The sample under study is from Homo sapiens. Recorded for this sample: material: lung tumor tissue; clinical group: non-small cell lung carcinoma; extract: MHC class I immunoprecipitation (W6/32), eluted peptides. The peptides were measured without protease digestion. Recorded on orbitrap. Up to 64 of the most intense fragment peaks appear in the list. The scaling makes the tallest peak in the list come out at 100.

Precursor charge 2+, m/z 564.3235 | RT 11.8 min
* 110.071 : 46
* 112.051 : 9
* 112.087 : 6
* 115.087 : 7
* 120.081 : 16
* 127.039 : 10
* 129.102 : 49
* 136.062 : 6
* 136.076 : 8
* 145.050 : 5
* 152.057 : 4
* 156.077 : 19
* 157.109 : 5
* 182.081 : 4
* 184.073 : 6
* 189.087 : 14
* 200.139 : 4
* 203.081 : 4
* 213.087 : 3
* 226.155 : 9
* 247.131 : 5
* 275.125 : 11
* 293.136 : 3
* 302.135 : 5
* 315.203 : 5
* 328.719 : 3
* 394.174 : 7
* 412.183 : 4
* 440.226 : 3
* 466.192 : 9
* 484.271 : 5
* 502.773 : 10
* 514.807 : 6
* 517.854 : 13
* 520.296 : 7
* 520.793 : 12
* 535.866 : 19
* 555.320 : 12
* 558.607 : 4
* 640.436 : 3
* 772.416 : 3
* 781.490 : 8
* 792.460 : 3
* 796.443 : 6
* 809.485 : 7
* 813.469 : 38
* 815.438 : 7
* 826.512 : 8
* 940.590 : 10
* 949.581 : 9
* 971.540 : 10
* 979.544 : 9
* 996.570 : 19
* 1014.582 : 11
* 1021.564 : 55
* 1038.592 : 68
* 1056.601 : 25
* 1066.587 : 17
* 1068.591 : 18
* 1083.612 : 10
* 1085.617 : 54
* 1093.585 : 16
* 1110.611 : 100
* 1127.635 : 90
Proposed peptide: RRKTRQPDA (prob. 0.99)
Molecular formula: C45H82N20O14
Theoretical neutral mass: 1126.6319 Da
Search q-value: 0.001
Protein match: DNA replication licensing factor MCM3 (MCM3, P25205)
Protein's organism: Homo sapiens
Peak assignments: 302.14 y3, 815.44 y7, 971.54 y8, 826.51 b6, 1038.59 b8, 412.18 y4-H2O, 809.49 b6-NH3, 1021.56 b8-NH3, 555.32 p-H2O++, 1127.64 p, 112.09 R-NH3 immonium